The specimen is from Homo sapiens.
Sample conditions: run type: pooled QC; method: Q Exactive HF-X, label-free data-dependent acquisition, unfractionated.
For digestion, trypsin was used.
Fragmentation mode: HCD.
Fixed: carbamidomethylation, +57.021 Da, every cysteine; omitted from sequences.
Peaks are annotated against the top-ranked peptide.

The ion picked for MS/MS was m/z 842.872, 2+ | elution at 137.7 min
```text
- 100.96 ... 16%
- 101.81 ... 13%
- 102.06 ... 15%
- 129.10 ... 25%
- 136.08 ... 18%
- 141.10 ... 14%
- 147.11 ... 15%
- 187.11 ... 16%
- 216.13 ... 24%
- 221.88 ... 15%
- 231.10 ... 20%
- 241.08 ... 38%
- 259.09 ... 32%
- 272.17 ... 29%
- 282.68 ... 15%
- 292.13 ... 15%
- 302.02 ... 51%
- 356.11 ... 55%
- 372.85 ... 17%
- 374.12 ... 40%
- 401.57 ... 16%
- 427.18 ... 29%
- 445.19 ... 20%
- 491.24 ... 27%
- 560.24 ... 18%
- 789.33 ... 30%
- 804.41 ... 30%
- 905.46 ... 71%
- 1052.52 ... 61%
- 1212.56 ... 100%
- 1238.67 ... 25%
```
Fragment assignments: 147.11 y1+, 491.24 y4+, 804.41 y7+, 905.46 y8+, 1052.52 y9+, 1212.56 y10+, 259.09 b2+, 374.12 b3+, 129.10 y1-H2O+, 216.13 y2-H2O+, 241.08 b2-H2O+, 356.11 b3-H2O+, 102.06 a1+, 231.10 a2+
Assignment: EEDVCFTEALEQSK [0.99]
Modified residues: only the fixed ones; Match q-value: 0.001; Order taken from the database: E8-L10, E11-S13